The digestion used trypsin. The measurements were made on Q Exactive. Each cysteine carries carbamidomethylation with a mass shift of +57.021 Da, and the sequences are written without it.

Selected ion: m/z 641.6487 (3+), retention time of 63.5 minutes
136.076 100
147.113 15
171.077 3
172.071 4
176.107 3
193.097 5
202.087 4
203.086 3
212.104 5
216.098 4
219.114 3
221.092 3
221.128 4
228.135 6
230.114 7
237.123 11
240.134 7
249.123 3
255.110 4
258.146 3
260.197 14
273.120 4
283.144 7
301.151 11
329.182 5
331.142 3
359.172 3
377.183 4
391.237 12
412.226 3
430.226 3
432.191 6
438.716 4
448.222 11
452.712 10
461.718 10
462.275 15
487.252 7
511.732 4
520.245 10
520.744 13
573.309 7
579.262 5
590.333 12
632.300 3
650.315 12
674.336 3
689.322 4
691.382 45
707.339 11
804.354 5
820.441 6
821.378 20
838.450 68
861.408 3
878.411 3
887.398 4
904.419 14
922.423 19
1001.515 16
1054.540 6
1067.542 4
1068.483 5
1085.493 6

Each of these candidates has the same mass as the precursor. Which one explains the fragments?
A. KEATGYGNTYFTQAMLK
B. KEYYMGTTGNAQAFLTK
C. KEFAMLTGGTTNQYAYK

Final answer: A, KEATGYGNTYFTQAMLK. How many b and y ions match? 18 for A, 2 for B and 2 for C.

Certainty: 99%
Fragment assignments: imm. Y = 136.076 | y_1 = 147.113 | internal GN = 172.071 | internal GY-CO = 193.097 | internal AM = 203.086 | internal TQ-H2O = 212.104 | internal NT = 216.098 | internal GY = 221.092 | internal FT-CO = 221.128 | internal TQ = 230.114 | b_2-H2O = 240.134 | internal FT = 249.123 | internal GNT-H2O = 255.110 | b_2 = 258.146 | y_2 = 260.197 | internal GNT = 273.120 | internal TQA = 301.151 | b_3 = 329.182 | internal QAM = 331.142 | internal FTQ-H2O = 359.172 | internal FTQ = 377.183 | y_3 = 391.237 | b_4 = 430.226 | internal TQAM = 432.191 | internal FTQA = 448.222 | b_9-H2O++ = 452.712 | b_9++ = 461.718 | y_4 = 462.275 | b_5 = 487.252 | y_5-NH3 = 573.309 | y_5 = 590.333 | b_6-H2O = 632.300 | b_6 = 650.315 | b_7-H2O = 689.322 | y_6 = 691.382 | b_7 = 707.339 | b_8-NH3 = 804.354 | y_7-H2O = 820.441 | b_8 = 821.378 | y_7 = 838.450 | b_9-H2O = 904.419 | b_9 = 922.423 | y_8 = 1001.515 | b_10 = 1085.493